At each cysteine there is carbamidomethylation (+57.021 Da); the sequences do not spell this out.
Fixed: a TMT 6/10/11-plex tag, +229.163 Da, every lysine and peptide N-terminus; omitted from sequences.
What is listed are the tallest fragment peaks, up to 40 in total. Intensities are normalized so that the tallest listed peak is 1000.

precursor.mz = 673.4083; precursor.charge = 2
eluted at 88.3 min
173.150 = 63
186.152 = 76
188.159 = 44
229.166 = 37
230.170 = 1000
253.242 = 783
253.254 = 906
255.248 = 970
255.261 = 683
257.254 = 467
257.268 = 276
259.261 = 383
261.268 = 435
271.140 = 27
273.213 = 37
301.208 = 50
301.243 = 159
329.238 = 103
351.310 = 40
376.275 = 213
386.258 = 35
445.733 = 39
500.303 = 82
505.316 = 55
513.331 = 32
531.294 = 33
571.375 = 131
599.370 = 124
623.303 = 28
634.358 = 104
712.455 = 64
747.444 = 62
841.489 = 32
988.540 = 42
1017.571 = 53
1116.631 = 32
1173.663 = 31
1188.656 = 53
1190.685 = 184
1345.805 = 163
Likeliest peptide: VGGGVIEEK
Confidence: 0.90
Other candidates: n/a
Formula: C54[13C]8H106N12[15N]2O18
Monoisotopic mass: 1344.8019 Da
Error: +0.1 ppm
Explained intensity: 29%
Cleavages seen: 7 of 8
Source protein: Pyruvate, water dikinase (MGAL_10B070705, A0A8B6C4S6)
Measured neutral mass: 1344.802 Da
Stretches of unproven order: none
What each peak is:
  230.170 intact tag
  376.275 y1
  1345.805 p
  301.243 a1
  571.375 a5
  599.370 b5
  634.358 y3
  329.238 b1
  500.303 b4
  712.455 b6
  747.444 y4
  505.316 y2
  1017.571 y8
  386.258 b2
  841.489 b7

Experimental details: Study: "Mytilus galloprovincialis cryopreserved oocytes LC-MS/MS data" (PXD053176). Sample: Mytilus galloprovincialis. Sample details: material: oocytes; multiplexed conditions: seawater control, DMSO 1.5 M, ethylene glycol 1.5 M, each cryoprotectant with flash freezing or monitored slow freezing; fraction: 3. Enzymatic digestion was performed using trypsin. The peptides were measured on LTQ Orbitrap Elite.